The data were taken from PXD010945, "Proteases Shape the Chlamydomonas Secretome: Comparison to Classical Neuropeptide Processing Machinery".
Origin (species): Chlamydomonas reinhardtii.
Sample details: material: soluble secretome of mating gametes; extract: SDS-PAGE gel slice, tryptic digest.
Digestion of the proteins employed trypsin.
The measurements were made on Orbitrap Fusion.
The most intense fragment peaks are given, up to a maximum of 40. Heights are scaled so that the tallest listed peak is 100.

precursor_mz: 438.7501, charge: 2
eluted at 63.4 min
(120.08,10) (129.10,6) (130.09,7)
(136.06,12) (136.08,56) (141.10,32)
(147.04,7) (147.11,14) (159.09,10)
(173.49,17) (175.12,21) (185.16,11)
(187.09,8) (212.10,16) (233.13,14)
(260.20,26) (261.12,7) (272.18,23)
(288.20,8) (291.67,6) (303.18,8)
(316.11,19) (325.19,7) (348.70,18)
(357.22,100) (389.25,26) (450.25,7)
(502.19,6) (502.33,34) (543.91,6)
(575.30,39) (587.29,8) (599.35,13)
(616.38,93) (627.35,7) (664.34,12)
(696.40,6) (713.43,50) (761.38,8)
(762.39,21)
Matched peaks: 136.08 imm(Y), 175.12 y1, 212.10 internal PN, 233.13 a2, 261.12 b2, 288.20 y2, 325.19 internal PNL, 348.70 y6-NH3²⁺, 357.22 y6²⁺, 389.25 y3, 502.33 y4, 599.35 y5-NH3, 616.38 y5, 696.40 y6-NH3, 713.43 y6
Top candidate: YPNLTIR - confident
PTMs: none
Molecular formula: C40H65N11O11
Matched intensity: 59%
Bond coverage: 6 of 6
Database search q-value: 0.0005
Precursor neutral mass: 875.486 Da
Order not shown by the fragments: none